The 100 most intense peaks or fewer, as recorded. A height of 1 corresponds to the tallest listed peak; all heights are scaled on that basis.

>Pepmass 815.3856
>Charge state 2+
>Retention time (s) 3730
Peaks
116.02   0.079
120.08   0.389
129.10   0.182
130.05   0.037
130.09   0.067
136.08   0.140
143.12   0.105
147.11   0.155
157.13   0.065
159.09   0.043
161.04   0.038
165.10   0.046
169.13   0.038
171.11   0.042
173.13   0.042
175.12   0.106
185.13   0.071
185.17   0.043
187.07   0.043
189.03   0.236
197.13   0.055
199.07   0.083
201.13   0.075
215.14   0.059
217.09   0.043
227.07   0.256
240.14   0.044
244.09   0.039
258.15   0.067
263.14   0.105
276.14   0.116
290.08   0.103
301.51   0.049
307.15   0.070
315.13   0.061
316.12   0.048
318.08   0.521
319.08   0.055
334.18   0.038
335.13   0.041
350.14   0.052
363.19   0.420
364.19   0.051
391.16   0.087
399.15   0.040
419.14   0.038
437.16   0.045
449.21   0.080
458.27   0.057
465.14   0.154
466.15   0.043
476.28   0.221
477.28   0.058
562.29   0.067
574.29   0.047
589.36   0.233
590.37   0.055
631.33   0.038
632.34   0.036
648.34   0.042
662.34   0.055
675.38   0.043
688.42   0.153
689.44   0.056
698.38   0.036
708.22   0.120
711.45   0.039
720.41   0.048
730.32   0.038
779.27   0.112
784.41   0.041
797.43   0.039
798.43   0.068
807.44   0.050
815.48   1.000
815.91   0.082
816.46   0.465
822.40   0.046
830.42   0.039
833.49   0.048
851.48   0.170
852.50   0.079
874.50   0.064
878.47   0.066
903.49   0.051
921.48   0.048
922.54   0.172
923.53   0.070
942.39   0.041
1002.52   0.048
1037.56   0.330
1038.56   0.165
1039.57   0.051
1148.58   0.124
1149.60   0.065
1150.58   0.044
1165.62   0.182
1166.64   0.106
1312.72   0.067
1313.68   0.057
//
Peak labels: b2 = 318.08 | y3 = 363.19 | imm(F) = 120.08 | y9 = 1037.56 | b1 = 189.03 | y5 = 589.36 | y4 = 476.28 | y10 = 1165.62 | y1-H2O = 129.10 | y8 = 922.54 | y9 M+1 = 1038.56 | y1 = 147.11 | b3 = 465.14 | y6 = 688.42 | imm(Y) = 136.08 | y10-NH3 = 1148.58 | int(FQ) = 276.14 | b6 = 779.27 | int(YV) = 263.14 | a2 = 290.08 | int(FQD) = 391.16 | int(SE-H2O) = 199.07 | int(DAYV) = 449.21 | int(LS) = 201.13 | y1-NH3 = 130.09 | int(QDA) = 315.13 | y4 M+1 = 477.28 | y4-H2O = 458.27 | b2 M+1 = 319.08 | int(DAY) = 350.14 | y9 M+2 = 1039.57 | y3 M+1 = 364.19 | a3 = 437.16 | int(DA) = 187.07 | int(SE) = 217.09 | y11-NH3(2+) = 648.34 | int(LS-CO) = 173.13 | a1 = 161.04
Match: [Formyl]-C[Carbamidomethyl]EFQDAYVLLSEK
Reliability: 90%
Modifications: formylation on the N-terminus and carbamidomethylation on C1 | Elemental formula: C72H108N16O25S | Mass error: +10.7 ppm | Matched intensity: 51% | Bond coverage: 11 of 12 | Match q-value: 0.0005 | From protein: 60 kDa heat shock protein, mitochondrial (HSPD1, P10809) | Protein's organism: Homo sapiens

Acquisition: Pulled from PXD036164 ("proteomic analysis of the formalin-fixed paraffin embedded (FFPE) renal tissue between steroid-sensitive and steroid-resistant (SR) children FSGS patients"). Origin (species): Homo sapiens. Sample conditions: material: kidney biopsy, formalin-fixed paraffin-embedded; clinical group: focal segmental glomerulosclerosis (children). The digesting enzyme was trypsin. The fragmentation method was HCD, and the measurements were made on Q Exactive HF.